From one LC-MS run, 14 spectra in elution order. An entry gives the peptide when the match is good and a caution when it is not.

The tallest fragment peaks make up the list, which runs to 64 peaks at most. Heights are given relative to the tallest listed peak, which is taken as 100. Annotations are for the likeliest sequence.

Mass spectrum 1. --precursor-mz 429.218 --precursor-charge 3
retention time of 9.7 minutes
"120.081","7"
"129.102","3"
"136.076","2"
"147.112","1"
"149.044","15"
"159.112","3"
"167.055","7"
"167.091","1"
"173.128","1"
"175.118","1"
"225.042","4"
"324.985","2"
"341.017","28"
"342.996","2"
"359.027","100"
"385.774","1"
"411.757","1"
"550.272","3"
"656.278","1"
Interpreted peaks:
175.118: y1
550.272: y8++
159.112: a2
136.076: imm. Y
Peptide: SVAYNEH(+57.02)RPR
Estimated confidence: less likely, 20%
Alternative assignments: SVAYNE(+57.02)HRPR (less likely, 10%)
These differ only in where the modification sits.

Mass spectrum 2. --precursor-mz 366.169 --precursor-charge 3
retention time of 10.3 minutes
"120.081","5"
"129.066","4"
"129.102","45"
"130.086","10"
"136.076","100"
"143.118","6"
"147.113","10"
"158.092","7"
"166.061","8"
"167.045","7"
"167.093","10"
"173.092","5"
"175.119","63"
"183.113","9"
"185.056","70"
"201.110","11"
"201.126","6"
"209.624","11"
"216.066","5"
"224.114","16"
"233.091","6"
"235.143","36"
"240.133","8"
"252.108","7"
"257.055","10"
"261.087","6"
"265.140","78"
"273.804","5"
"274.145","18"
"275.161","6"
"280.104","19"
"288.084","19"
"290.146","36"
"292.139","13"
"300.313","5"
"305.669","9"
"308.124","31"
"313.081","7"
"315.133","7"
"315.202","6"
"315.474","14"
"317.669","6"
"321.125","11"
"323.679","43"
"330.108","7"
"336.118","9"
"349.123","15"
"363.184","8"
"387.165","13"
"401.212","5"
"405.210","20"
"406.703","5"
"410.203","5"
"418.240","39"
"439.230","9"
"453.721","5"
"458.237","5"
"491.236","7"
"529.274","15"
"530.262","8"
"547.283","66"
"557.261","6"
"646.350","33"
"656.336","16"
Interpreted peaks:
175.119: y1
290.146: y2
418.240: y3
209.624: y3++
547.283: y4
274.145: y4++
646.350: y5
323.679: y5++
405.210: y6++
491.236: y7++
288.084: b2
158.092: y1-NH3
401.212: y3-NH3
201.110: y3-NH3++
529.274: y4-H2O
530.262: y4-NH3
265.140: y4-H2O++
308.124: internal-D(+57.02)Y-CO
336.118: internal-D(+57.02)Y
136.076: imm. Y
Peptide: DD(+57.02)YVEKDR
Estimated confidence: about even, 40%
Alternative assignments: (+57.02)-DDYVEKDR (less likely, 30%); D(+57.02)DYVEKDR (less likely, 5%)
These differ only in where the modification sits.

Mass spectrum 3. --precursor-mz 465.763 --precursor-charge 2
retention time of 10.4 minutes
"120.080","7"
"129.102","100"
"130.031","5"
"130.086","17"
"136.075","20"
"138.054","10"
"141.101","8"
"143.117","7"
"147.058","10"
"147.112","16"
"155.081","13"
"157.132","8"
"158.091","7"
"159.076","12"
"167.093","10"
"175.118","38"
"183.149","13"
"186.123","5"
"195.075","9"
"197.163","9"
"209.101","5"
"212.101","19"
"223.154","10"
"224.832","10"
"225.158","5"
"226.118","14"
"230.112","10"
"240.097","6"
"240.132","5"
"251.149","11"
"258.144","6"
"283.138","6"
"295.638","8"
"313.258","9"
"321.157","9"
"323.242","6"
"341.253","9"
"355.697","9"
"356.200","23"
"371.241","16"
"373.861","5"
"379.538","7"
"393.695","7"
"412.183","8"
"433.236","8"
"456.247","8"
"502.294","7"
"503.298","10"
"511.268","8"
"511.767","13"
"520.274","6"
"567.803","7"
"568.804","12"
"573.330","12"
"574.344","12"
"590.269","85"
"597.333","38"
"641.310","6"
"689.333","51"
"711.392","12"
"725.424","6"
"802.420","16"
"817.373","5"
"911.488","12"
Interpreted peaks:
175.118: y1
590.269: y5
295.638: y5++
689.333: y6
802.420: y7
341.253: b3
158.091: y1-NH3
225.158: b2-NH3
323.242: b3-H2O
313.258: a3
Peptide: KIVPSGC(+71.04)R
Estimated confidence: more likely than not, 70%

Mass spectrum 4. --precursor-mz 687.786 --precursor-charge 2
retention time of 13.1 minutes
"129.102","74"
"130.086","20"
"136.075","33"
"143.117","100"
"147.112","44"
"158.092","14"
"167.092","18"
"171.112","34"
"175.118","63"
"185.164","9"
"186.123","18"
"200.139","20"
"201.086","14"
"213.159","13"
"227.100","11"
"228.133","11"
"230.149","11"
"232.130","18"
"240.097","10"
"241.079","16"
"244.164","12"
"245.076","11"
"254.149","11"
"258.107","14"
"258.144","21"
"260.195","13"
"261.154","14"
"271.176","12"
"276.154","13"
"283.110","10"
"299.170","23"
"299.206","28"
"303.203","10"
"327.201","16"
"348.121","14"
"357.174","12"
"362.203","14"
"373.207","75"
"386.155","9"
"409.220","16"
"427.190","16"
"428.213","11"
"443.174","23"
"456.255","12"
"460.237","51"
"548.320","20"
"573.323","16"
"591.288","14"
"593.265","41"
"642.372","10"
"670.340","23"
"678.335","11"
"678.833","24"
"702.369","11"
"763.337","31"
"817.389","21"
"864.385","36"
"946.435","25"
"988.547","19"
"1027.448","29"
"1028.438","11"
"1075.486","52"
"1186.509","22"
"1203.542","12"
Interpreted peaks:
175.118: y1
591.288: y4
763.337: y6
864.385: y7
1027.448: y8
201.086: b2
348.121: b3
158.092: y1-NH3
136.075: imm. Y
Peptide: AEM(+15.99)YTGDEIC(+71.04)R
Estimated confidence: more likely than not, 70%

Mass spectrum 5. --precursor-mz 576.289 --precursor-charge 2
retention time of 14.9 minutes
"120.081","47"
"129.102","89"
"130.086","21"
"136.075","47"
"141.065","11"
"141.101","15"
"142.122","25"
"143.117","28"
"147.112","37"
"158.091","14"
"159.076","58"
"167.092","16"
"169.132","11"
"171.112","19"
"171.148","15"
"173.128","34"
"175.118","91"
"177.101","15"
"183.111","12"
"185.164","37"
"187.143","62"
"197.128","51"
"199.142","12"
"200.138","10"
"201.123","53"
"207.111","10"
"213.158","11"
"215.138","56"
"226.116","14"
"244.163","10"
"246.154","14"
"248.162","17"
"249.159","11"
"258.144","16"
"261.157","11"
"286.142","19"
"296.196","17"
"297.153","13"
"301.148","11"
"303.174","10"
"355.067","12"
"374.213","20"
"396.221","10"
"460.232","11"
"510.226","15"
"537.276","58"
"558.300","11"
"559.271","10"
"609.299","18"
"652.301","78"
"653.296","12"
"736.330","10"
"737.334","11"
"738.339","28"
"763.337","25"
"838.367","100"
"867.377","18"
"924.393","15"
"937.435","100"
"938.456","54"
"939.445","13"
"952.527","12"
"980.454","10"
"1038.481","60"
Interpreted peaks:
175.118: y1
303.174: y2
374.213: y3
537.276: y4
652.301: y5
838.367: y6
937.435: y7
1038.481: y8
215.138: b2
158.091: y1-NH3
197.128: b2-H2O
296.196: b3-H2O
187.143: a2
173.128: internal-TV-CO
183.111: internal-TV-H2O
201.123: internal-TV
136.075: imm. Y
Peptide: ITVE(+57.02)DYAQR
Estimated confidence: more likely than not, 75%

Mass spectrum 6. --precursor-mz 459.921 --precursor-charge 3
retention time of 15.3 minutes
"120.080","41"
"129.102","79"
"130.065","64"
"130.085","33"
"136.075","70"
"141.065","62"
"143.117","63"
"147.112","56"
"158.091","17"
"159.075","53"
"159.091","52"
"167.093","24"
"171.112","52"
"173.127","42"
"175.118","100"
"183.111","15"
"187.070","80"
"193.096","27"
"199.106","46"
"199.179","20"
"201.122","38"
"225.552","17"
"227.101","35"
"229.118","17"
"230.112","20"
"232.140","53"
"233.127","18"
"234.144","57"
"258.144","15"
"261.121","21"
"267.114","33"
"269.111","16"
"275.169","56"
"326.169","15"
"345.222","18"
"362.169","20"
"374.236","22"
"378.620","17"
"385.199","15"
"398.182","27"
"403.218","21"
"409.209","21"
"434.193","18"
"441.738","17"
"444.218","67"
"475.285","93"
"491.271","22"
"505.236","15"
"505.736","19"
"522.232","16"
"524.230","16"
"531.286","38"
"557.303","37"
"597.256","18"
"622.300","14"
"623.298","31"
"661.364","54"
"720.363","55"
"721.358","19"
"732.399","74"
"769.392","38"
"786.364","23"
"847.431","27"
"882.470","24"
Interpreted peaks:
175.118: y1
769.392: y6
385.199: y6++
882.470: y7
441.738: y7++
491.271: y8++
403.218: y10+++
171.112: b2
158.091: y1-NH3
143.117: a2
Peptide: VAPEVIAEH(+57.02)TVR
Estimated confidence: less likely, 25%
Alternative assignments: VAPEVIAE(+57.02)HTVR (less likely, 10%)
These differ only in where the modification sits.

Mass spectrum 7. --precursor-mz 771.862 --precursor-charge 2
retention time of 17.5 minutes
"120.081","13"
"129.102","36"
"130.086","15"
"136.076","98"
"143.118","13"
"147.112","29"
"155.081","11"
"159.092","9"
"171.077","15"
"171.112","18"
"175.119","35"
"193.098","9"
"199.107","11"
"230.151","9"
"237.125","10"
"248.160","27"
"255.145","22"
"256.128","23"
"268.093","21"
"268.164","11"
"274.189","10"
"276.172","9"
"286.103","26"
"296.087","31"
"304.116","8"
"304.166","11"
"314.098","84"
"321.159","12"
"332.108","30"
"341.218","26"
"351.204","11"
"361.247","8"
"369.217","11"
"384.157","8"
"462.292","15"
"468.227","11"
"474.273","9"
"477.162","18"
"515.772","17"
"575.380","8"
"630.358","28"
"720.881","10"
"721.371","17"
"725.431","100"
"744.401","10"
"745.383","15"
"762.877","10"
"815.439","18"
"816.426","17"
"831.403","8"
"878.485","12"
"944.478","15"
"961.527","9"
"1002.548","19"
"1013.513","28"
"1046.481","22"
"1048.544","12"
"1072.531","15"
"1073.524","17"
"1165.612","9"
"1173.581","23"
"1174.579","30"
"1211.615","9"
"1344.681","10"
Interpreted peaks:
175.119: y1
274.189: y2
831.403: y7
1046.481: y9
384.157: b3
193.098: a2
136.076: imm. Y
Peptide: YGYLSQD(+57.02)NVGDVR
Estimated confidence: less likely, 20%
Alternative assignments: YGYLSQDNVGD(+57.02)VR (less likely, 15%)
These differ only in where the modification sits.

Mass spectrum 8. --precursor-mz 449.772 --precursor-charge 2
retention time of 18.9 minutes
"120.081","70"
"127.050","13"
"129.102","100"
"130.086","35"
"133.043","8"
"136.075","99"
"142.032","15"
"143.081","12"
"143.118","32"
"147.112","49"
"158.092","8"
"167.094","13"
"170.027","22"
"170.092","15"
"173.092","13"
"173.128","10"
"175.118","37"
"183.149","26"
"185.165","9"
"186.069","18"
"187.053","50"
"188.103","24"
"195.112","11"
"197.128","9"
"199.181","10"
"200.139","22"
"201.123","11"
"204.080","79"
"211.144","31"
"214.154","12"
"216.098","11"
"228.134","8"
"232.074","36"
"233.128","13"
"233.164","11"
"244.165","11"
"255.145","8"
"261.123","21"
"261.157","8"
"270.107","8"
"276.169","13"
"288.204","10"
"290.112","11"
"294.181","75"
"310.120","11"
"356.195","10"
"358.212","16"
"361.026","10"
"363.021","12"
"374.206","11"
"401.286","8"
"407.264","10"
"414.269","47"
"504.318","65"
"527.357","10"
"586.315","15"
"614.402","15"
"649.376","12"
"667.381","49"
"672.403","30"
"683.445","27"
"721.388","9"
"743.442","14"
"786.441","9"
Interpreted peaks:
147.112: y1
414.269: y4
527.357: y5
683.445: y7
216.098: b2
129.102: y1-H2O
130.086: y1-NH3
188.103: a2
Peptide: (+57.02)-SAGVLPGIK
Estimated confidence: less likely, 35%

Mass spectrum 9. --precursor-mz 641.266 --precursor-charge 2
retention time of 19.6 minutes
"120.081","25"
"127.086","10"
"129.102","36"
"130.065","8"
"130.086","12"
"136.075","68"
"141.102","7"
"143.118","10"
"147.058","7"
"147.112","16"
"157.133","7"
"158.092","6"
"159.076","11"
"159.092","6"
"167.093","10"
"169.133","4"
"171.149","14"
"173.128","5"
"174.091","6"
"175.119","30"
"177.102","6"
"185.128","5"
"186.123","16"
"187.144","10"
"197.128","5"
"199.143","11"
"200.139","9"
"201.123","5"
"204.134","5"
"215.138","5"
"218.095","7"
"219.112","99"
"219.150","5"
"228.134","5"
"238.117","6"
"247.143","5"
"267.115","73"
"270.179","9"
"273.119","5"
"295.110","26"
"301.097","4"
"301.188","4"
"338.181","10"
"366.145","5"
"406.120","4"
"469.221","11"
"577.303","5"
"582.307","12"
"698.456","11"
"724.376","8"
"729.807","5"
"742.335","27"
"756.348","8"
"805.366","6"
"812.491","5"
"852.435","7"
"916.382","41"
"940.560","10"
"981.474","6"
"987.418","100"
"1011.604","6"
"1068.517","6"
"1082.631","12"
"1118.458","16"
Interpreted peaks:
175.119: y1
338.181: y2
469.221: y3
582.307: y4
742.335: y5
916.382: y6
987.418: y7
1118.458: y8
295.110: b2
366.145: b3
158.092: y1-NH3
267.115: a2
406.120: internal-AC(+71.04)C(+57.02)
136.075: imm. Y
Peptide: YMAC(+71.04)C(+57.02)LMYR
Estimated confidence: highly likely, 90%
Chemical formula: C54H84N14O14S4

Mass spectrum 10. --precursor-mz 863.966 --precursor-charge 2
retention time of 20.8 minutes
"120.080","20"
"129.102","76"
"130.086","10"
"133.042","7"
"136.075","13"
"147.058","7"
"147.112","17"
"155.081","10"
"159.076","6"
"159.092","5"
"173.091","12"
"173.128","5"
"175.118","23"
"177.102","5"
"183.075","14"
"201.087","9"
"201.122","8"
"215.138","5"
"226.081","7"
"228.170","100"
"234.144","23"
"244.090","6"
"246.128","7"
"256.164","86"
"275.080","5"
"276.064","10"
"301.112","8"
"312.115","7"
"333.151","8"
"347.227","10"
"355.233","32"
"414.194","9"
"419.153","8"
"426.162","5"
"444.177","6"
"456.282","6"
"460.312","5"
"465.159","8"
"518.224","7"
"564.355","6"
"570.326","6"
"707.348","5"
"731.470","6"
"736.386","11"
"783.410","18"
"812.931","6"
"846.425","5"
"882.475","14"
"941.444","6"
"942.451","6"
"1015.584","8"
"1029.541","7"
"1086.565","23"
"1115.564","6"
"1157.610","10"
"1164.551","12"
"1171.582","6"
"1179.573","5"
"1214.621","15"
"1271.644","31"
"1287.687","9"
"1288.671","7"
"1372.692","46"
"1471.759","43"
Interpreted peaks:
175.118: y1
783.410: y7
882.475: y8
1029.541: y9
1086.565: y10
1157.610: y11
1214.621: y12
1271.644: y13
1372.692: y14
1471.759: y15
736.386: y15++
256.164: b2
355.233: b3
456.282: b4
570.326: b6
129.102: a1
228.170: a2
159.076: internal-TG
173.128: internal-VT-CO
201.122: internal-VT
120.080: imm. F
Peptide: (+57.02)-VVVTGGAGFVGSHLVDR
Estimated confidence: more likely than not, 65%

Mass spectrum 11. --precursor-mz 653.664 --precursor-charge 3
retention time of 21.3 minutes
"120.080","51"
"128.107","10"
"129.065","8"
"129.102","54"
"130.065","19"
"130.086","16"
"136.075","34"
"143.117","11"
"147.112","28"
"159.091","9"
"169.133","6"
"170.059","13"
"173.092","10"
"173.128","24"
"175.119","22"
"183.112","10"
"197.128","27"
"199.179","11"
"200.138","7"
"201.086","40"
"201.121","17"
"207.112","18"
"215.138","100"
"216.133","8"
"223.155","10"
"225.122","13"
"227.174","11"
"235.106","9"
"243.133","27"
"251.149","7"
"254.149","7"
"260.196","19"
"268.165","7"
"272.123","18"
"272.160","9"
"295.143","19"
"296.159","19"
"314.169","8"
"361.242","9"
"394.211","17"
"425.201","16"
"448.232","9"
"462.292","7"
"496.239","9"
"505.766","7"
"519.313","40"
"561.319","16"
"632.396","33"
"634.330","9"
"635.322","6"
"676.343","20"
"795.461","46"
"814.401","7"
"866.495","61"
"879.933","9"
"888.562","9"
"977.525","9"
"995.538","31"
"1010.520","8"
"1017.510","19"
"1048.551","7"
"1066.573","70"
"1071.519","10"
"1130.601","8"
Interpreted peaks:
175.119: y1
448.232: y3
561.319: y4
676.343: y5
1017.510: y8
1130.601: y9
634.330: y10++
879.933: y14++
201.121: b2
183.112: b2-H2O
173.128: a2
120.080: imm. F
Peptide: VTTEFNHINNLDLVC(+71.04)R
Estimated confidence: more likely than not, 75%

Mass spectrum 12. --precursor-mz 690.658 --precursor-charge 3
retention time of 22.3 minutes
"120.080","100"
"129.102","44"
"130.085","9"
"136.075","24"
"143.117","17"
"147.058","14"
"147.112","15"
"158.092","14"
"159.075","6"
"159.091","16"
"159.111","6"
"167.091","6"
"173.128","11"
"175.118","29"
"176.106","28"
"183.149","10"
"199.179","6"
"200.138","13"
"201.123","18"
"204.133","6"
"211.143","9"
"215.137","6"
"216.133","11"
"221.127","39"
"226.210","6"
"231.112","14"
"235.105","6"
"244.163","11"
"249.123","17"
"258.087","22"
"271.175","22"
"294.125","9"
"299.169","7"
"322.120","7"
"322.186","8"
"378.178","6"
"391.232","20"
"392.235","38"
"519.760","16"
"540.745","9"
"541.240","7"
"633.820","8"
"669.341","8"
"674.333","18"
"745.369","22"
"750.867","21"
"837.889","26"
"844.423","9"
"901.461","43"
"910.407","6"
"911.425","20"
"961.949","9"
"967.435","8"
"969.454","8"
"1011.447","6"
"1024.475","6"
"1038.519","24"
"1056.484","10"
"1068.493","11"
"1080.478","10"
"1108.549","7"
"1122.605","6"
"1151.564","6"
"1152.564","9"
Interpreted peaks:
175.118: y1
674.333: y6
745.369: y7
901.461: y9
1038.519: y10
519.760: y10++
669.341: y13++
750.867: y14++
837.889: y15++
911.425: y16++
961.949: y17++
249.123: b2
158.092: y1-NH3
231.112: b2-H2O
378.178: b3-H2O
221.127: a2
235.105: internal-AY
294.125: internal-FC(+71.04)-CO
299.169: internal-VAGA
322.120: internal-FC(+71.04)
322.186: internal-ALH
120.080: imm. F
136.075: imm. Y
Peptide: FTFC(+71.04)YDALHGVAGAYAHR
Estimated confidence: highly likely, 90%
Chemical formula: C95H132N26O25S

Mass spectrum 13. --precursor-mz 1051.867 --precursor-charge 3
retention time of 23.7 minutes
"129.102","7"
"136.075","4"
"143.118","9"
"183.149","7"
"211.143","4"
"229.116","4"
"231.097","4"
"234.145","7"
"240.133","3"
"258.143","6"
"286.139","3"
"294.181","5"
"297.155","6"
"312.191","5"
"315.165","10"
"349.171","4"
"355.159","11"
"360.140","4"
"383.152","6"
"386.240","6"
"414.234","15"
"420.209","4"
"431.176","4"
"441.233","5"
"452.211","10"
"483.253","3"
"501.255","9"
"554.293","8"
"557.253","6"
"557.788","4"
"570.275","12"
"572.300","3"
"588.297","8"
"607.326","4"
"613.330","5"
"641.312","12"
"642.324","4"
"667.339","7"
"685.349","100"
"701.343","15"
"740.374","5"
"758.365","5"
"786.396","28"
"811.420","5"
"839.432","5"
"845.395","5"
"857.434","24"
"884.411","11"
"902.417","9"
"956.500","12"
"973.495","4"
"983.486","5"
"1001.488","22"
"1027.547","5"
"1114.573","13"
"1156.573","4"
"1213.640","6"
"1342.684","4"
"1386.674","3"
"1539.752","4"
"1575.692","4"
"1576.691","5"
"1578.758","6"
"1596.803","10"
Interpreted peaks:
234.145: y2
349.171: y3
420.209: y4
588.297: y6
685.349: y7
786.396: y8
857.434: y9
956.500: y10
1027.547: y11
1156.573: y12
1386.674: y14
1596.803: y16
258.143: b2
315.165: b3
414.234: b4
572.300: b6
701.343: b7
758.365: b8
845.395: b9
902.417: b10
1001.488: b11
1114.573: b12
1213.640: b13
1342.684: b14
129.102: y1-H2O
286.139: y6-NH3++
667.339: y7-H2O
839.432: y9-H2O
570.275: y12-NH3++
240.133: b2-H2O
297.155: b3-H2O
483.253: b5-H2O
554.293: b6-H2O
884.411: b10-H2O
983.486: b11-H2O
1539.752: b17-H2O
143.118: a1
386.240: a4
973.495: a11
183.149: internal-PI-CO
211.143: internal-PI
229.116: internal-VE
231.097: internal-TE
294.181: internal-PIT-H2O
312.191: internal-PIT
355.159: internal-PAAD
360.140: internal-TEE
431.176: internal-TEEA
441.233: internal-PITE
452.211: internal-PPAAD
641.312: internal-PITEEA
Peptide: (+57.02)-ISGVSAEGSGVIVEGSAPITEEAVATPPAADSK
Estimated confidence: more likely than not, 70%

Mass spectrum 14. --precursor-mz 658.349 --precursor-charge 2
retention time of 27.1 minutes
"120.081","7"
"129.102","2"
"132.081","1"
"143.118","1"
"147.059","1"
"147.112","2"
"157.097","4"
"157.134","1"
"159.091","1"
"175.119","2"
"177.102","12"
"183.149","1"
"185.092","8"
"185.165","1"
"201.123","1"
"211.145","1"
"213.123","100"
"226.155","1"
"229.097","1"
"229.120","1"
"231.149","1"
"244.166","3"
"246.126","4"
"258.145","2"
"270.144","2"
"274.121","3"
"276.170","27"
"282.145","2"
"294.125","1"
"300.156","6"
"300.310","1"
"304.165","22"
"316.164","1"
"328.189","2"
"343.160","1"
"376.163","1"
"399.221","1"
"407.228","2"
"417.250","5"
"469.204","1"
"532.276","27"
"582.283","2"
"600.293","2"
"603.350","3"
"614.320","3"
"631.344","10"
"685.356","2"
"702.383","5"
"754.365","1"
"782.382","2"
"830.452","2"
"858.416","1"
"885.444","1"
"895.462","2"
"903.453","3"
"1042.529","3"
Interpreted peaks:
213.123: y2
300.156: y3
614.320: y6
685.356: y7
304.165: b2
417.250: b3
532.276: b4
631.344: b5
702.383: b6
903.453: b8
282.145: y3-H2O
885.444: b8-H2O
177.102: a1
276.170: a2
603.350: a5
157.097: internal-SP-CO
185.092: internal-SP
201.123: internal-SL
229.120: internal-ID
328.189: internal-VID
399.221: internal-IDVA
120.081: imm. F
Peptide: (+57.02)-FVIDVANSLSPP
Estimated confidence: more likely than not, 75%

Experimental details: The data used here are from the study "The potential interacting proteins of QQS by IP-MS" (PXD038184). The biological material was derived from Arabidopsis thaliana. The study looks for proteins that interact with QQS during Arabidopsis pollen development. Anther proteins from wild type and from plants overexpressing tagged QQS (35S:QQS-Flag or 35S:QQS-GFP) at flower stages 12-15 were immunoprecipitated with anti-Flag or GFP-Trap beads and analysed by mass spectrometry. Sample conditions: material: anthers; time: flower stage 12-15; extract: immunoprecipitate. enzyme=trypsin. Instrument = LTQ; fragmentation = HCD.